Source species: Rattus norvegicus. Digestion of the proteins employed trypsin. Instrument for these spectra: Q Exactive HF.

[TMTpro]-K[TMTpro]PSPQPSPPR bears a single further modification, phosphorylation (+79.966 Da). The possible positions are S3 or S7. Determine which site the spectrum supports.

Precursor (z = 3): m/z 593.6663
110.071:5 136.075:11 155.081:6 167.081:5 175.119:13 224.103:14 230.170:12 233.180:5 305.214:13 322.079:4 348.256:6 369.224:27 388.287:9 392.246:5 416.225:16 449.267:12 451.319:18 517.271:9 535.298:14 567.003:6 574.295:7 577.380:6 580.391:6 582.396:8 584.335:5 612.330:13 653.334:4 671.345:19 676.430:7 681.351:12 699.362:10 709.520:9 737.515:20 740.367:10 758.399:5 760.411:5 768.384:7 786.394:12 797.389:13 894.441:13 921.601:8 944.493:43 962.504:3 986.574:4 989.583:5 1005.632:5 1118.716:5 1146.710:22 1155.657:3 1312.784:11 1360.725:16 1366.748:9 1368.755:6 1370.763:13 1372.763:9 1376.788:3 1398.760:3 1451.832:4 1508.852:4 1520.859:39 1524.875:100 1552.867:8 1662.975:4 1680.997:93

[TMTpro]-K[TMTpro]PSPQPS[Phospho]PPR, with S7 as the site. S7 accounts for b3 at 921.601 and b5 at 1146.710, which S3 cannot do.

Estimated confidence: 99%
What each peak is:
m/z 175.119: y1
m/z 305.214: intact tag
m/z 369.224: y3
m/z 535.298: y5-H3PO4
m/z 709.520: a1
m/z 737.515: b1
m/z 760.411: y7-H3PO4
m/z 921.601: b3
m/z 944.493: y9-H3PO4
m/z 1118.716: a5
m/z 1146.710: b5
m/z 1312.784: b7-H3PO4